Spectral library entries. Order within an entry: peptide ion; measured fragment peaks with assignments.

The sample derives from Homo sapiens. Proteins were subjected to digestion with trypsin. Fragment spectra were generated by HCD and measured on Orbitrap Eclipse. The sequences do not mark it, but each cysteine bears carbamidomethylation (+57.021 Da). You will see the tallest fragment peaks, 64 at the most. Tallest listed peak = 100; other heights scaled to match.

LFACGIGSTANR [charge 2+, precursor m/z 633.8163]
120.081  48.1 imm F
129.102  29.5
133.042  20.0 imm C(cam)
147.113  18.8
155.811  9.5
203.118  23.4
229.042  25.0
232.075  11.9 internal-AC
233.164  62.0 a2
261.158  58.6 b2
267.116  40.2
289.098  13.5 internal-ACG
295.109  12.3
356.181  13.4
374.190  19.3
387.524  10.4
506.241  15.0
534.231  15.9
547.768  16.5
605.300  96.8 y6
606.290  12.9
718.381  26.1 y7
723.361  18.6
724.376  13.5
775.406  71.4 y8
863.429  32.2
935.429  56.3 y9
936.452  12.8
1006.471  100.0 y10
1153.539  16.3 y11
Confidence in the match: high